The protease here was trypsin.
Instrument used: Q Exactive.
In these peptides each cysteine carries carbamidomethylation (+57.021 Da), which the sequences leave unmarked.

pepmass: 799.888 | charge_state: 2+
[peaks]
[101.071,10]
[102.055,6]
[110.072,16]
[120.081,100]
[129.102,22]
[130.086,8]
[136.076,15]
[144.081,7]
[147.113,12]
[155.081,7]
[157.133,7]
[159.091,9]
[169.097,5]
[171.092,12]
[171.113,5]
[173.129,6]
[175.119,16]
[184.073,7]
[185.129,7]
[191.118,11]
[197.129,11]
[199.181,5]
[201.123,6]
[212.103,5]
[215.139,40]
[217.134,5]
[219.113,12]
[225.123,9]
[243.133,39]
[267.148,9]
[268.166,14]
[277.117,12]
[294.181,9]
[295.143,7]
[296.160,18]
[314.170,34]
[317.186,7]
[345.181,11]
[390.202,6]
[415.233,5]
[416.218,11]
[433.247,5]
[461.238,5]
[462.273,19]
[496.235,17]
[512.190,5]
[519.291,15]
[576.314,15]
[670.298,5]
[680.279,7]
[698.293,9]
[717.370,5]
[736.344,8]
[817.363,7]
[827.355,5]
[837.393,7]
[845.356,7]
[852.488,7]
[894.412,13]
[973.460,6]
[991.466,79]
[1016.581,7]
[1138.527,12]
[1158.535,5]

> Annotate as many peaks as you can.
147.113 is y1+ | 294.181 is y2+ | 462.273 is y4+ | 519.291 is y5+ | 576.314 is y6+ | 736.344 is y7+ | 837.393 is y8+ | 894.412 is y9+ | 991.466 is y10+ | 496.235 is y10++ | 1138.527 is y11+ | 243.133 is b2+ | 314.170 is b3+ | 461.238 is b4+ | 129.102 is y1-H2O+ | 130.086 is y1-NH3+ | 973.460 is y10-H2O+ | 225.123 is b2-H2O+ | 296.160 is b3-H2O+ | 102.055 is a1+ | 215.139 is a2+ | 433.247 is a4+ | 155.081 is internal PG | 157.133 is internal LA-CO | 169.097 is internal PA | 185.129 is internal LA | 191.118 is internal AF-CO | 212.103 is internal GGP | 219.113 is internal AF | 267.148 is internal FF-CO | 295.143 is internal FF | 120.081 is immonium F

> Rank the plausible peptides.
ELAFFPGTCGGPAFK
Confidence in the match: high, 99%

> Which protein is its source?
Biotin apo-protein ligase (NCU05516, Q7S6S3), residues 126 to 140.

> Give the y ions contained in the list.
y1, y2, y4, y5, y6, y7, y8, y9, y10 and y11.

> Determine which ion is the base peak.
The signal at m/z 120.081 is annotated immonium F: the immonium ion of phenylalanine.